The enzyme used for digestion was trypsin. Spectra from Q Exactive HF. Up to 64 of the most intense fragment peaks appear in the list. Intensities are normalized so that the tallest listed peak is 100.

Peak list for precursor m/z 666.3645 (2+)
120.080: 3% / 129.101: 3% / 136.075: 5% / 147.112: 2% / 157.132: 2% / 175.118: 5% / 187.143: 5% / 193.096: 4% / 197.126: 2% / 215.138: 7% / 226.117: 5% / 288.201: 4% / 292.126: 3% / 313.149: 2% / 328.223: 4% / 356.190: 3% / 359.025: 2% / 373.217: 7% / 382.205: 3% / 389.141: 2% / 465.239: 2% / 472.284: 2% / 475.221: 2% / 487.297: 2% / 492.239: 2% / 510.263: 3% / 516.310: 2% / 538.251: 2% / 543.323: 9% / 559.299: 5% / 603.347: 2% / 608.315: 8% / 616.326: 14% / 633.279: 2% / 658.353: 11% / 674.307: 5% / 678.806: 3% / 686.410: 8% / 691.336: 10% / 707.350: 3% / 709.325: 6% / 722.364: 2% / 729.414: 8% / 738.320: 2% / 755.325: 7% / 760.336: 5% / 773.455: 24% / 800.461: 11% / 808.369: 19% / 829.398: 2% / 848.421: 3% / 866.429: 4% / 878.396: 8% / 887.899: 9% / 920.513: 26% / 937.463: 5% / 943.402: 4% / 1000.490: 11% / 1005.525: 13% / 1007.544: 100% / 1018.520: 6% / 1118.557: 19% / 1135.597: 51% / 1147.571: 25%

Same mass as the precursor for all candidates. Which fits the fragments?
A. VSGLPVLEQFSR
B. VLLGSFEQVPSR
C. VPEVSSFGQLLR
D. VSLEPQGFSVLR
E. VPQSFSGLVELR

Answer: E
Looking at matched b and y ions, we get 1 for A, 1 for B, 4 for C, 2 for D and 8 for E.

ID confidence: 0.99
Fragment matches: 120.08 is F immonium, 175.12 is y1, 197.13 is b2, 226.12 is internal-PQ, 288.20 is y2, 292.13 is internal-FSG, 313.15 is internal-PQS, 516.31 is y4, 559.30 is y10-H2O 2+, 608.32 is y11-NH3 2+, 686.41 is y6, 920.51 is y8, 1007.54 is y9, 1135.60 is y10